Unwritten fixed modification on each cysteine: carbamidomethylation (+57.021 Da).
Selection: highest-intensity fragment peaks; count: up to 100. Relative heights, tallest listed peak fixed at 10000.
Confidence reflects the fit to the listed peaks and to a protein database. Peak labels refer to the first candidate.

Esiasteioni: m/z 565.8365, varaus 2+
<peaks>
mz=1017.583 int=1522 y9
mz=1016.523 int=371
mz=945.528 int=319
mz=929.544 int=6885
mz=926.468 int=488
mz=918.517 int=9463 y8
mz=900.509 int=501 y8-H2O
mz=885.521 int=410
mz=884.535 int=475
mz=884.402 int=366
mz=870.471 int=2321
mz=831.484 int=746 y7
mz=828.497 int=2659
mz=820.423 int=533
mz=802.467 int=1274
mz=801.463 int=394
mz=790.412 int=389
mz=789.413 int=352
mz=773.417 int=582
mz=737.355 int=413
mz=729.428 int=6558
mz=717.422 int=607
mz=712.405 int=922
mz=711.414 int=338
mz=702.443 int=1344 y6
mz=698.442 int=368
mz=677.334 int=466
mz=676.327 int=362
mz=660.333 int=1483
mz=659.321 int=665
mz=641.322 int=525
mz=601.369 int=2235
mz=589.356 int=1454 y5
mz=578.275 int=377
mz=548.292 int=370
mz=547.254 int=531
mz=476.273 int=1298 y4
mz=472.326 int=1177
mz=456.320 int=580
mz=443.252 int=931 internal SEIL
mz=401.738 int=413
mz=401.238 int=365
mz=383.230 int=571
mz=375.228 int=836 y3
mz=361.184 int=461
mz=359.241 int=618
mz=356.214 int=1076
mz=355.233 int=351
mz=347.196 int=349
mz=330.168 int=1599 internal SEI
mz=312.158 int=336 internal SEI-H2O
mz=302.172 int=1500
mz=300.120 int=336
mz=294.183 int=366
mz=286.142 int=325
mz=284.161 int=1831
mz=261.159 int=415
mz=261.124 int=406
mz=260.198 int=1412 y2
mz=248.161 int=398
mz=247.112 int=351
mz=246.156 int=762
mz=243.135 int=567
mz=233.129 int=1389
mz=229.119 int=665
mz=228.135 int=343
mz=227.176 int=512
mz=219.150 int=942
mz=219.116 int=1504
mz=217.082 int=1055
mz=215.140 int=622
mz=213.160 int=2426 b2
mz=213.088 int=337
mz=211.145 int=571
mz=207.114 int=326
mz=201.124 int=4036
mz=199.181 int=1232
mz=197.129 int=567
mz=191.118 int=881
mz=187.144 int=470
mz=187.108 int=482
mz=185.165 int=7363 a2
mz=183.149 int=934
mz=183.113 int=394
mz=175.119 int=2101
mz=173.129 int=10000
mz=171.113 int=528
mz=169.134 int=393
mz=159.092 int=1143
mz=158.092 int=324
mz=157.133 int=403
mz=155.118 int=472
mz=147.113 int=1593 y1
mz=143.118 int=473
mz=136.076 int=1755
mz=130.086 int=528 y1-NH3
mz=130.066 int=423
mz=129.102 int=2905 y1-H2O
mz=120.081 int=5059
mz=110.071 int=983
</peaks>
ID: IVSEILTDLK [near certain, 99%]
Modifications: none; Chemical formula: C51H91N11O17; Precursor mass error: -0.9 ppm; Intensity explained: 29%; Backbone bonds with an ion: 9 of 9; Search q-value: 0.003

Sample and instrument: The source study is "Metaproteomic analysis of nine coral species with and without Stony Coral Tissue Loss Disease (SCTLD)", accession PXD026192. Experimental condition: organism: Meandrina meandrites; material: coral nubbin (tissue with skeleton). Cleavage enzyme: trypsin. These spectra were measured on Orbitrap Fusion Lumos.